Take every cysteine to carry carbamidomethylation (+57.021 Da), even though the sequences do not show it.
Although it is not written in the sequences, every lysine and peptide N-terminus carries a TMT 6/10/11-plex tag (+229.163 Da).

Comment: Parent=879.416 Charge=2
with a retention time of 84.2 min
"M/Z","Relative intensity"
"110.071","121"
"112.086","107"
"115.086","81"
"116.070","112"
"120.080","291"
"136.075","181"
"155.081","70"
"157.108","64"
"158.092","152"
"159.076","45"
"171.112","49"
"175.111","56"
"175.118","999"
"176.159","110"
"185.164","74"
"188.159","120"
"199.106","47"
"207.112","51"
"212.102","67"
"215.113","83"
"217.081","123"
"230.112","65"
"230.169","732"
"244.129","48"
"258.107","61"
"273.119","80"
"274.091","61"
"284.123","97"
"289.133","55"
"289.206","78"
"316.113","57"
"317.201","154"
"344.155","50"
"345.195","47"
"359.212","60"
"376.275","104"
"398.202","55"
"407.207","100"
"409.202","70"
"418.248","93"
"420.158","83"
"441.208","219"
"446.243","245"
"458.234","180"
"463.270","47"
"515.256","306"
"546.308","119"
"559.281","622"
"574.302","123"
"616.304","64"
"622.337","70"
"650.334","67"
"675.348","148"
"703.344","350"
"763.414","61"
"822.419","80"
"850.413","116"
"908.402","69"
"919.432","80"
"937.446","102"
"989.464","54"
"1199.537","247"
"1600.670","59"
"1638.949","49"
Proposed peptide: SEQEFSFDTPADR 0.99
PTMs: only the fixed ones
Calculated monoisotopic mass: 1756.8107 Da
Cleavages seen: 9 of 12
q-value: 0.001
Taxon: Homo sapiens
Neutral mass: 1756.817 Da
Residues the ladder does not order: F7-D8, P10-D12
Ions assigned:
y1	175.12
y4	458.23
y5	559.28
y8	908.40
b1	317.20
b2	446.24
b3	574.30
b4	703.34
b5	850.41
b6	937.45
b8	1199.54
y1-H2O	157.11
y1-NH3	158.09
y2-NH3	273.12
y3-NH3	344.16
y4-NH3	441.21
b6-H2O	919.43
a1	289.21
a2	418.25
a3	546.31
a4	675.35
a5	822.42
TP-CO internal	171.11
TP internal	199.11
DT internal	217.08
EQ-CO internal	230.11
EQ internal	258.11
PAD internal	284.12
R-NH3 immonium	112.09
F immonium	120.08
whole tag	230.17

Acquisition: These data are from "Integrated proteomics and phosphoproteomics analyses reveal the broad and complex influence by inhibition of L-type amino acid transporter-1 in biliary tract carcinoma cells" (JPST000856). Source species: Homo sapiens. Sample conditions: strain: KKU-100; material: biliary tract cancer cells; extract: whole proteome. Enzymatic digestion was performed using trypsin. Instrument: Q Exactive.